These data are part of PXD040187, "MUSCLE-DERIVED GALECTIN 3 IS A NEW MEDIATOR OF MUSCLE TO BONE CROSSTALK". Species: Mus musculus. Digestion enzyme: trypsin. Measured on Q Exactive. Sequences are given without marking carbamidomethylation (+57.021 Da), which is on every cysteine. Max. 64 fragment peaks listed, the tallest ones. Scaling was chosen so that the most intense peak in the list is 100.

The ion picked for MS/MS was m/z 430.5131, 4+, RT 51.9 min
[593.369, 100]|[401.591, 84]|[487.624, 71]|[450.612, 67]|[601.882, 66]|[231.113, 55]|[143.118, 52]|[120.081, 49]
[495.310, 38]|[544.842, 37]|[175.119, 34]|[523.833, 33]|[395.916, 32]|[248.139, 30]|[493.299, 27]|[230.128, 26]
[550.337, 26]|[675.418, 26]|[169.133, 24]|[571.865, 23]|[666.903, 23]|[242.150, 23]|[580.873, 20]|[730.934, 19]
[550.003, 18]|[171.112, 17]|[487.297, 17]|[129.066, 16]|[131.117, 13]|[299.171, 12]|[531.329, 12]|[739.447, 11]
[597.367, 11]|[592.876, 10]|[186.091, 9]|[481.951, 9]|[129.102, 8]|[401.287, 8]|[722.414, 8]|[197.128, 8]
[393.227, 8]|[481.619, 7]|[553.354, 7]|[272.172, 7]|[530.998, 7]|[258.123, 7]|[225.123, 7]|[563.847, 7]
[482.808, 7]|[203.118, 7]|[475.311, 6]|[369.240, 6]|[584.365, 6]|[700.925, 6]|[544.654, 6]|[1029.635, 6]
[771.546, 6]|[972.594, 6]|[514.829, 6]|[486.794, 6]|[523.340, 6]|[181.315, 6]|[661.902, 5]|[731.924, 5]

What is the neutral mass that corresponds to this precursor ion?
Taking the proton mass 1.00728 off the m/z and then multiplying by 4 gives 1718.023 Da.

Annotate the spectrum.
mz,ion
593.37,y10-NH3 2+
401.59,y10 3+
450.61,y11 3+
601.88,y10 2+
143.12,internal GL-CO
120.08,F immonium
495.31,y8-NH3 2+
544.84,y9-NH3 2+
175.12,y1
493.30,y12 3+
550.34,y14 3+ M+1
675.42,y11 2+
169.13,internal PV-CO
666.90,y11-NH3 2+
242.15,b3
730.93,y12-NH3 2+
550.00,y14 3+
171.11,internal GL
129.07,b2
299.17,internal GLQ
531.33,y13 3+ M+1
739.45,y12 2+
401.29,y3
197.13,internal PV
553.35,y9 2+
531.00,y13 3+
475.31,y7 2+
369.24,y9 3+

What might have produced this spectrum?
{"AGLQFPVGRVHRLLR": "99%"}

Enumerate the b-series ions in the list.
b2 and b3.